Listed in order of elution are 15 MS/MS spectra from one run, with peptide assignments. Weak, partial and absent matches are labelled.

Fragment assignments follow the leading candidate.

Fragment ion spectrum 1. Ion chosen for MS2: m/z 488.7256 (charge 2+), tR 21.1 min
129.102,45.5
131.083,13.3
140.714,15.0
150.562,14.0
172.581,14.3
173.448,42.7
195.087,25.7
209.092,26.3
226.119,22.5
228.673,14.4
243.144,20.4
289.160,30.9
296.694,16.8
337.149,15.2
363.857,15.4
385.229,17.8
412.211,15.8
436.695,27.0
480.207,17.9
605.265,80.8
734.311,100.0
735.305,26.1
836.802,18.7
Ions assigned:
289.160,y3 +GGR
605.265,y7
734.311,y8 +E
243.144,b2 +NK
226.119,b2-NH3
480.207,prec-NH3^2+
Interpretation: NKEGSGDGGR - probable
Calculated mass: 975.4370 Da; Intensity explained: 43%; Bond coverage: 3 of 9; Measured neutral mass: 975.437 Da; Stretches of unproven order: N1-K2, G4-D7, G8-R10

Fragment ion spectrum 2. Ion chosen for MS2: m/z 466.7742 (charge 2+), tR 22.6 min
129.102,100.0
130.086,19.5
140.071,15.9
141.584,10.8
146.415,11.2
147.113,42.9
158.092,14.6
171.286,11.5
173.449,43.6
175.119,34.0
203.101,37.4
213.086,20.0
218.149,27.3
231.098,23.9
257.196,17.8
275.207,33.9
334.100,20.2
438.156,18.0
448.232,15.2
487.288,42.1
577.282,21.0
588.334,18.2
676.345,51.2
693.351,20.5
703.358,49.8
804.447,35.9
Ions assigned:
147.113,y1 +K
218.149,y2 +A
448.232,y4 +TE
577.282,y5 +E
676.345,y6 +V
804.447,y7 +K
257.196,b2 +KK
129.102,y1-H2O
130.086,y1-NH3
Interpretation: KKVETEAK - confident
Calculated mass: 931.5338 Da; Intensity explained: 44%; Bond coverage: 6 of 7; Measured neutral mass: 931.534 Da; Stretches of unproven order: T5-E6

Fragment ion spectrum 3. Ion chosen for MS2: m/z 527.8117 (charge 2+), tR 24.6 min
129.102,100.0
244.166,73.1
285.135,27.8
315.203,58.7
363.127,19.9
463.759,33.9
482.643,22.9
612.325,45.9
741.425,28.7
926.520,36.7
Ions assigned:
315.203,y3 +PAK
926.520,y8
463.759,y8^2+
612.325,b5
129.102,y1-H2O
Interpretation: KFQAHKPAK - probable
Calculated mass: 1053.6083 Da; Intensity explained: 62%; Bond coverage: 3 of 8; Measured neutral mass: 1053.609 Da; Stretches of unproven order: F2-H5, P7-K9

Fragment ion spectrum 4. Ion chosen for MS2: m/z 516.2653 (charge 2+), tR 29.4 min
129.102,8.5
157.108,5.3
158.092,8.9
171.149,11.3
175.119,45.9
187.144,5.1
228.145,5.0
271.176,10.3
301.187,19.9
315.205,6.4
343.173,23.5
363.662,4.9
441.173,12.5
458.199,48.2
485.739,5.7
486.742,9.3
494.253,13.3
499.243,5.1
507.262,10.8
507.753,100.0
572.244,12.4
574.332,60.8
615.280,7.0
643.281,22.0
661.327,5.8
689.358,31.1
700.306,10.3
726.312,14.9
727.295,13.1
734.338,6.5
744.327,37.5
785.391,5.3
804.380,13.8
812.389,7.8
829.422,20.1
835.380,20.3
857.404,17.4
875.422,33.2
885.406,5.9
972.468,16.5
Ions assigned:
175.119,y1 +R
574.332,y5
689.358,y6 +D
804.380,y7 +D
875.422,y8 +A
228.145,b2 +RA
343.173,b3 +D
458.199,b4 +D
572.244,b5 +N
643.281,b6 +A
744.327,b7 +T
857.404,b8 +I
157.108,y1-H2O
158.092,y1-NH3
271.176,y2-NH3
441.173,b4-NH3
726.312,b7-H2O
727.295,b7-NH3
363.662,b7-H2O^2+
829.422,a8
507.262,prec-H2O^2+
507.753,prec-NH3^2+
Interpretation: RADDNATIR - confident
Calculated mass: 1030.5156 Da; Intensity explained: 76%; Bond coverage: 8 of 8; Measured neutral mass: 1030.516 Da; Stretches of unproven order: none

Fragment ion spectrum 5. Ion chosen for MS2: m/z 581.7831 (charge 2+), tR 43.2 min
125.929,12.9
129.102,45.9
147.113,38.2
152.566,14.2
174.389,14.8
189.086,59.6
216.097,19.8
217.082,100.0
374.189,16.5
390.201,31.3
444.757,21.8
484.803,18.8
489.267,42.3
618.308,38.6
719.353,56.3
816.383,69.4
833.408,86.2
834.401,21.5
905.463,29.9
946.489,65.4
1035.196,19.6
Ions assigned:
147.113,y1 +K
390.201,y3 +NE
489.267,y4 +V
618.308,y5 +E
719.353,y6 +T
833.408,y7 +N
946.489,y8 +I
217.082,b2 +SE
129.102,y1-H2O
816.383,y7-NH3
189.086,a2
216.097,int(NT)
Interpretation: SEINTEVNEK - confident
Calculated mass: 1161.5513 Da; Intensity explained: 79%; Bond coverage: 7 of 9; Measured neutral mass: 1161.552 Da; Stretches of unproven order: S1-E2, N8-E9

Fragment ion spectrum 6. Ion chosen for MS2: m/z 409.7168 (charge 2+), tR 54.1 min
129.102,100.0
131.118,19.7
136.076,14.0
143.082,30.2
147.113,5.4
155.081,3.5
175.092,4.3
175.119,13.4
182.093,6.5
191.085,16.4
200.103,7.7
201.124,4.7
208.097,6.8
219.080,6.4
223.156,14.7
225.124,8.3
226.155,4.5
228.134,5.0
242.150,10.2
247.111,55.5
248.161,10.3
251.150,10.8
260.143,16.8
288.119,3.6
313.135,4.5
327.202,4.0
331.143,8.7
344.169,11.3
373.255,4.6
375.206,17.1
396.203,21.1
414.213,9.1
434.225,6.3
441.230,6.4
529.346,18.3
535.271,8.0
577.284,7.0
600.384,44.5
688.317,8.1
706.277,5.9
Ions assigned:
147.113,y1 +K
577.284,y5
242.150,b2 +LQ
129.102,y1-H2O
688.317,y6-NH3
344.169,y6-H2O^2+
225.124,b2-NH3
Interpretation: LQSEVDK - possible
Measured neutral mass: 817.419 Da

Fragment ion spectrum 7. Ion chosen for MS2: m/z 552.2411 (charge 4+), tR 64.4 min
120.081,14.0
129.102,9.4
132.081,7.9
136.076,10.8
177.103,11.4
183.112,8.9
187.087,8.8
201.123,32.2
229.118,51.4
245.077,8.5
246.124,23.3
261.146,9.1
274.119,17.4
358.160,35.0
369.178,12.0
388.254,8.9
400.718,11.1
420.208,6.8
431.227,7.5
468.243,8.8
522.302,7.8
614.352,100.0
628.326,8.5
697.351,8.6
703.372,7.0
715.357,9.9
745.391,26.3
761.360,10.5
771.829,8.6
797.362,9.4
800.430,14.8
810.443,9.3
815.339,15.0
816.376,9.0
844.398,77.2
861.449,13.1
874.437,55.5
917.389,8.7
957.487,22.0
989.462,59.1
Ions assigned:
420.208,y4
771.829,y14^2+
815.339,y15^2+ +S
917.389,y17^2+ +GF
274.119,b2 +SW
129.102,y1-H2O
246.124,a2
120.081,F immonium
Interpretation: SWVGFSGGQHHTVC[+57.0215]MDSEGK - probable
Calculated mass: 2204.9368 Da; Intensity explained: 13%; Bond coverage: 5 of 19; Measured neutral mass: 2204.935 Da; Stretches of unproven order: S1-W2, G4-F5, G7-D16, S17-K20
Probable second peptide in the scan: IDEMPEAAVK, charge 2, m/z 551.78; its peaks: b2 229.118, b3 358.160, y4 388.254, y6 614.352, y7 745.391, y8 874.437, y9 989.462

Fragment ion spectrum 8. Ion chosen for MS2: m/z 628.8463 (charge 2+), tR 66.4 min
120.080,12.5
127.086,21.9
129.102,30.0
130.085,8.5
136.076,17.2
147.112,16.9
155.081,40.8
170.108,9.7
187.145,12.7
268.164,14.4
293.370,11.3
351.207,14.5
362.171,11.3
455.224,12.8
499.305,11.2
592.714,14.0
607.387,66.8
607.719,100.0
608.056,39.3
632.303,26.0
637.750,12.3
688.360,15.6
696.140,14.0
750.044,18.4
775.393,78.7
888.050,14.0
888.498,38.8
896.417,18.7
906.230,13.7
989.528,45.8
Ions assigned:
147.112,y1 +K
688.360,y6
775.393,y7 +S
989.528,y9 +TI
155.081,b2 +GP
268.164,b3 +L
129.102,y1-H2O
130.085,y1-NH3
127.086,a2
Interpretation: GPLTISAQENVK - probable
Calculated mass: 1255.6772 Da; Intensity explained: 36%; Bond coverage: 5 of 11; Measured neutral mass: 1255.678 Da; Stretches of unproven order: G1-P2, T4-I5, A7-V11

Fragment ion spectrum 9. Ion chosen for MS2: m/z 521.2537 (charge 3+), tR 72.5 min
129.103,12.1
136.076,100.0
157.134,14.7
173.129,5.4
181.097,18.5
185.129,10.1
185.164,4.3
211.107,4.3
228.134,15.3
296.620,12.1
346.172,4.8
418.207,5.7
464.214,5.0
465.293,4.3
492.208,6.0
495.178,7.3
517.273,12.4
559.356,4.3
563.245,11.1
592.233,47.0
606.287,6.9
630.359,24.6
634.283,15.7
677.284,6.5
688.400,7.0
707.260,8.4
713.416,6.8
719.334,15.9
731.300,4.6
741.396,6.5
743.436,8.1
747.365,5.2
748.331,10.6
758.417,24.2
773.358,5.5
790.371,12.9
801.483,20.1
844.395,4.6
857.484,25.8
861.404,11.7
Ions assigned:
211.107,b2 +[-17.0265]-QV
719.334,b7
790.371,b8 +A
129.103,y1-H2O
773.358,b8-NH3
136.076,Y immonium
Interpretation: [-17.0265]-QVSNGHIAYFPAM[+15.9949]K - possible
Measured neutral mass: 1560.739 Da
Probable second peptide in the scan: AIVQLVNER, charge 2, m/z 521.31; its peaks: b2 185.129, y3 418.207, y4 517.273, y5 630.359, y6 758.417, y7 857.484

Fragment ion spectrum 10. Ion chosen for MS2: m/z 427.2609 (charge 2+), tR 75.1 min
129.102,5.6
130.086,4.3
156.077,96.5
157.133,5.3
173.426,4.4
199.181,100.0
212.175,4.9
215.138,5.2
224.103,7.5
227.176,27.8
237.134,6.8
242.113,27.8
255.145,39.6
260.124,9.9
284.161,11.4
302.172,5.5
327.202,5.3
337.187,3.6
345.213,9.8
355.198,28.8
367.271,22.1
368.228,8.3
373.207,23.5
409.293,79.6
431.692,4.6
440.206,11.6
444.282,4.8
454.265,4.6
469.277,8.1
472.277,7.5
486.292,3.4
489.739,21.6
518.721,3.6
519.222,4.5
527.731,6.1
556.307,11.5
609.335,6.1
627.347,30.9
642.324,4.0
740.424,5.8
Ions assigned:
469.277,y4
627.347,y6 +GT
740.424,y7 +I
227.176,b2 +LI
129.102,y1-H2O
130.086,y1-NH3
355.198,y3-NH3
609.335,y6-H2O
199.181,a2
Interpretation: LIGTPPQK - probable
Calculated mass: 852.5069 Da; Intensity explained: 32%; Bond coverage: 3 of 7; Measured neutral mass: 852.507 Da; Stretches of unproven order: G3-T4, P5-K8

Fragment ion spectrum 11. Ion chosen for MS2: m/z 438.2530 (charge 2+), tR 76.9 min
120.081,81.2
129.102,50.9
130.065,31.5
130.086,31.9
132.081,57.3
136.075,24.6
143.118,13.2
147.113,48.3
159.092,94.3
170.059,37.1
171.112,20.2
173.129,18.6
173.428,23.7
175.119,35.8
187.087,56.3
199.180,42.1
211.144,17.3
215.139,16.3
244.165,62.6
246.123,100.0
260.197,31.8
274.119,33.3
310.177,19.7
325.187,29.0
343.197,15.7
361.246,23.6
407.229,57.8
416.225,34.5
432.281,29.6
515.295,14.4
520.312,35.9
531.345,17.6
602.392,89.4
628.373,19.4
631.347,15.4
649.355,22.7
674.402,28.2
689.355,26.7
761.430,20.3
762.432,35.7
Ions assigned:
147.113,y1 +K
260.197,y2 +L
361.246,y3 +T
432.281,y4 +A
531.345,y5 +V
602.392,y6 +A
274.119,b2 +SW
129.102,y1-H2O
130.086,y1-NH3
246.123,a2
343.197,int(AVAT)
159.092,W immonium
Interpretation: SWAVATLK - confident
Calculated mass: 874.4913 Da; Intensity explained: 39%; Bond coverage: 6 of 7; Measured neutral mass: 874.491 Da; Stretches of unproven order: S1-W2

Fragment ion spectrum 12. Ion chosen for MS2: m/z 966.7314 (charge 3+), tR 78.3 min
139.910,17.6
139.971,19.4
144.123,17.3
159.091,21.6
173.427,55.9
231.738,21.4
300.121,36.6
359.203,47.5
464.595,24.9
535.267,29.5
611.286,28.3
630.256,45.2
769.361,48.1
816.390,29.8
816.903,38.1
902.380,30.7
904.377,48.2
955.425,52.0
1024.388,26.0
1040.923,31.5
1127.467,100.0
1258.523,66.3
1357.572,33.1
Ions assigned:
359.203,y3 +SPR
611.286,y5 +HD
769.361,y7 +SA
955.425,y9 +GE
1127.467,y11 +GD
1258.523,y12 +M
1357.572,y13 +V
902.380,y17^2+
1040.923,y19^2+ +NY
300.121,int(PSD)
Interpretation: TSPSDGAMANYESTEVMGDGESAHDSPR - probable
Calculated mass: 2897.1716 Da; Intensity explained: 55%; Bond coverage: 9 of 27; Measured neutral mass: 2897.172 Da; Stretches of unproven order: T1-A9, N10-Y11, E12-E15, G18-D19, G20-E21, S22-A23, H24-D25, S26-R28

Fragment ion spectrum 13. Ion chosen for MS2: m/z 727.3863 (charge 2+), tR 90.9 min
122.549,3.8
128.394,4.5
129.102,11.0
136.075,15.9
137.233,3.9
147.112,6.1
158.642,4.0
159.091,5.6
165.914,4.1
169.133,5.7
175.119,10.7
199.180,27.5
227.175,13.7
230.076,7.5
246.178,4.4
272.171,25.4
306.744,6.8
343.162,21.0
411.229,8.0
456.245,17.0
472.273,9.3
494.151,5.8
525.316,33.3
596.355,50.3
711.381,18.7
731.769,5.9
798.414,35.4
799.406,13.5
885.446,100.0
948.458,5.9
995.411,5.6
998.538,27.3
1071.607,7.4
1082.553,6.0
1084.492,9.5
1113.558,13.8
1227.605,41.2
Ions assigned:
175.119,y1 +R
272.171,y2 +P
525.316,y5 +PGV
596.355,y6 +A
711.381,y7 +D
798.414,y8 +S
885.446,y9 +S
998.538,y10 +L
1113.558,y11 +D
1227.605,y12 +N
227.175,b2 +IL
456.245,b4 +ND
411.229,y4-NH3
199.180,a2
230.076,int(ND)
343.162,int(LND)
Interpretation: ILNDLSSDAPGVPR - confident
Calculated mass: 1452.7573 Da; Intensity explained: 76%; Bond coverage: 10 of 13; Measured neutral mass: 1452.758 Da; Stretches of unproven order: P10-V12

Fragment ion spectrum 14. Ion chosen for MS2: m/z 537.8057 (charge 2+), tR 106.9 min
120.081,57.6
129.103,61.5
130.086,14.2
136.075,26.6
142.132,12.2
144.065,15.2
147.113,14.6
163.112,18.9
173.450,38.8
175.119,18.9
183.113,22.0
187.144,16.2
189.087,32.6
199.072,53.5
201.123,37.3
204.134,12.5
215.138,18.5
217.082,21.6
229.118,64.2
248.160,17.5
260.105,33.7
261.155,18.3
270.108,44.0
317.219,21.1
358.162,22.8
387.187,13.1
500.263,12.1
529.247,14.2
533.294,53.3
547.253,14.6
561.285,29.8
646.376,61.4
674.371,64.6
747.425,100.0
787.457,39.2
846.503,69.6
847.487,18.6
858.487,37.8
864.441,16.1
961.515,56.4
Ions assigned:
147.113,y1 +K
248.160,y2 +T
533.294,y5 +GDL
646.376,y6 +L
747.425,y7 +T
846.503,y8 +V
961.515,y9 +D
229.118,b2 +LD
129.103,y1-H2O
130.086,y1-NH3
201.123,a2
387.187,int(TLGD)
Interpretation: LDVTLGDLTK - confident
Calculated mass: 1073.5968 Da; Intensity explained: 43%; Bond coverage: 7 of 9; Measured neutral mass: 1073.597 Da; Stretches of unproven order: G6-L8

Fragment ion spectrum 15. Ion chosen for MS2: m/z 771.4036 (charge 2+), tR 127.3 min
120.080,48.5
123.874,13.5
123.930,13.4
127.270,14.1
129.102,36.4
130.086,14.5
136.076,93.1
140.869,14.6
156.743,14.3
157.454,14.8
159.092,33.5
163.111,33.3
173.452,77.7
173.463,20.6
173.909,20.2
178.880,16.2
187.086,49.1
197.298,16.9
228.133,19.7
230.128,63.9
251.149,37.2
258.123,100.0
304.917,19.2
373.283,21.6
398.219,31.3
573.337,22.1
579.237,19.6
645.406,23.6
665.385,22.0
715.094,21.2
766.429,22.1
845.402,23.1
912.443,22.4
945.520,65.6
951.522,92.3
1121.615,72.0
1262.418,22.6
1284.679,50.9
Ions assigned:
373.283,y3 +ILK
665.385,y5 +YE
766.429,y6 +T
1121.615,y10
1284.679,y11 +Y
258.123,b2 +AW
129.102,y1-H2O
130.086,y1-NH3
230.128,a2
228.133,int(GLG)
136.076,Y immonium
159.092,W immonium
Interpretation: AWYGLGQTYEILK - confident
Calculated mass: 1540.7926 Da; Intensity explained: 42%; Bond coverage: 5 of 12; Measured neutral mass: 1540.793 Da; Stretches of unproven order: A1-W2, G4-Q7, Y9-E10, I11-K13

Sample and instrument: Material from Homo sapiens was analysed. Sample conditions: strain: HEK293T; material: cells; genotype: 3x-FLAG empty vector; treatment: anti-FLAG pull-down; extract: anti-FLAG immunoprecipitation. Protein digestion was performed with trypsin. Tandem mass spectra were obtained on Orbitrap Fusion by means of HCD fragmentation.